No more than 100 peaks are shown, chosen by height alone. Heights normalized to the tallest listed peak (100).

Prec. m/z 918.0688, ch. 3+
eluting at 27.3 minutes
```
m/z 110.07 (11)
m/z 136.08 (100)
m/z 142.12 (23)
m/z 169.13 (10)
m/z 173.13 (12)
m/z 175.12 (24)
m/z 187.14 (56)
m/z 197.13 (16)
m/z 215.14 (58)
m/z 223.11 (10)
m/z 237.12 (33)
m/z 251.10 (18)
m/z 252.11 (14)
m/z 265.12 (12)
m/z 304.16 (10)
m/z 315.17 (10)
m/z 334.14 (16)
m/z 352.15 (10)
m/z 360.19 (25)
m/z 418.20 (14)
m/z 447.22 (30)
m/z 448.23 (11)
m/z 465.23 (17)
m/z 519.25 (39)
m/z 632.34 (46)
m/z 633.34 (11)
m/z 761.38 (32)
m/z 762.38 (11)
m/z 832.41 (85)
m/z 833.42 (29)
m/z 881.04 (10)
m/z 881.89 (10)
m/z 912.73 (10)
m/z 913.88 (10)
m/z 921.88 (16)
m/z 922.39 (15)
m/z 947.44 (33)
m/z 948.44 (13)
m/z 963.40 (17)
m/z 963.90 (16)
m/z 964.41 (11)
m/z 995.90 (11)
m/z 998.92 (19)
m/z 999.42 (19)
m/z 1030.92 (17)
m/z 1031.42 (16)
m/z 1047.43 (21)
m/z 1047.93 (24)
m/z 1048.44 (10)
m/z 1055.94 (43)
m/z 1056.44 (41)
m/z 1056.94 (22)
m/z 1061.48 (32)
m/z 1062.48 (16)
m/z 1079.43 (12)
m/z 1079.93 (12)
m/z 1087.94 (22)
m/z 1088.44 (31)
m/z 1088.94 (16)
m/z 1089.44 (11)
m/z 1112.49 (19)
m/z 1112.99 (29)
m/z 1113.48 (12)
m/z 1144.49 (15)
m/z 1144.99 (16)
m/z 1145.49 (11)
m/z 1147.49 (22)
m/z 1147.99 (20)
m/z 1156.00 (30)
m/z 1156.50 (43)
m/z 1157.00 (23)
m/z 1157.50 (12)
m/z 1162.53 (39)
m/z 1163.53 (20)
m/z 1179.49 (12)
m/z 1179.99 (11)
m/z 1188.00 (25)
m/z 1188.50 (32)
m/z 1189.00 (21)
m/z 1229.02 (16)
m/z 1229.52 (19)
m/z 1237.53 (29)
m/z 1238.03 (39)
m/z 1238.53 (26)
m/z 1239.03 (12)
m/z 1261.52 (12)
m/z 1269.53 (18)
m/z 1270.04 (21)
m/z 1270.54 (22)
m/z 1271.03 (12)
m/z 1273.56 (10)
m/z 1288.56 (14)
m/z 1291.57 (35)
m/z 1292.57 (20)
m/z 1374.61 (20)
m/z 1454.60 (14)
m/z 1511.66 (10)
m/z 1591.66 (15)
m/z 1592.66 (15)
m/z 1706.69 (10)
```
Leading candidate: LTYSINAM(+15.99)HNHM(+31.99)ETNDAEITNER, probability 0.90
Chemical formula: C111H174N34O44S2
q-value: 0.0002
Neutral mass: 2751.185 Da
Fragment matches: 175.12 (y1), 304.16 (y2), 418.20 (y3), 519.25 (y4), 632.34 (y5), 761.38 (y6), 832.41 (y7), 947.44 (y8), 1061.48 (y9), 1162.53 (y10), 1291.57 (y11), 1454.60 (y12), 1591.66 (y13), 921.88 (y15²⁺), 1030.92 (y17²⁺), 1087.94 (y18²⁺), 1144.49 (y19²⁺), 1188.00 (y20²⁺), 1269.53 (y21²⁺), 215.14 (b2), 465.23 (b4), 1273.56 (y11-H2O), 998.92 (y17-CH4SO²⁺), 1055.94 (y18-CH4SO²⁺), 1079.43 (y18-NH3²⁺), 1112.49 (y19-CH4SO²⁺), 1156.00 (y20-CH4SO²⁺), 1179.49 (y20-NH3²⁺), 1237.53 (y21-CH4SO²⁺), 197.13 (b2-H2O), 360.19 (b3-H2O), 447.22 (b4-H2O), 187.14 (a2), 223.11 (int YS-CO), 237.12 (int TY-CO), 251.10 (int YS), 252.11 (int HN), 265.12 (int TY), 315.17 (int SIN), 334.14 (int TYS-H2O), 352.15 (int TYS), 110.07 (Imm-H), 136.08 (Imm-Y), 448.23 (b4-H2O iso1), 633.34 (y5 iso1), 762.38 (y6 iso1), 833.42 (y7 iso1), 922.39 (y15²⁺ iso1), 948.44 (y8 iso1), 999.42 (y17-CH4SO²⁺ iso1), 1031.42 (y17²⁺ iso1), 1056.44 (y18-CH4SO²⁺ iso1), 1056.94 (y18-CH4SO²⁺ iso2), 1062.48 (y9 iso1), 1079.93 (y18-NH3²⁺ iso1), 1088.44 (y18²⁺ iso1), 1088.94 (y18²⁺ iso2), 1089.44 (y18²⁺ iso3), 1112.99 (y19-CH4SO²⁺ iso1), 1113.48 (y19-CH4SO²⁺ iso2), 1144.99 (y19²⁺ iso1), 1145.49 (y19²⁺ iso2), 1156.50 (y20-CH4SO²⁺ iso1), 1157.00 (y20-CH4SO²⁺ iso2), 1157.50 (y20-CH4SO²⁺ iso3), 1163.53 (y10 iso1), 1179.99 (y20-NH3²⁺ iso1), 1188.50 (y20²⁺ iso1), 1189.00 (y20²⁺ iso2), 1238.03 (y21-CH4SO²⁺ iso1), 1238.53 (y21-CH4SO²⁺ iso2), 1239.03 (y21-CH4SO²⁺ iso3), 1270.04 (y21²⁺ iso1), 1270.54 (y21²⁺ iso2), 1271.03 (y21²⁺ iso3), 1292.57 (y11 iso1), 1592.66 (y13 iso1)

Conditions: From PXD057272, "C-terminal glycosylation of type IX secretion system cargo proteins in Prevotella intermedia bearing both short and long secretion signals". Species sampled: Prevotella intermedia ATCC 25611 = DSM 20706. Recorded for this sample: strain: ATCC 25611; medium: brain-heart infusion and tryptic soy broth with hemin, vitamin K and cysteine; time: 24 h growth. Digested with trypsin. Instrument: Orbitrap Fusion Lumos.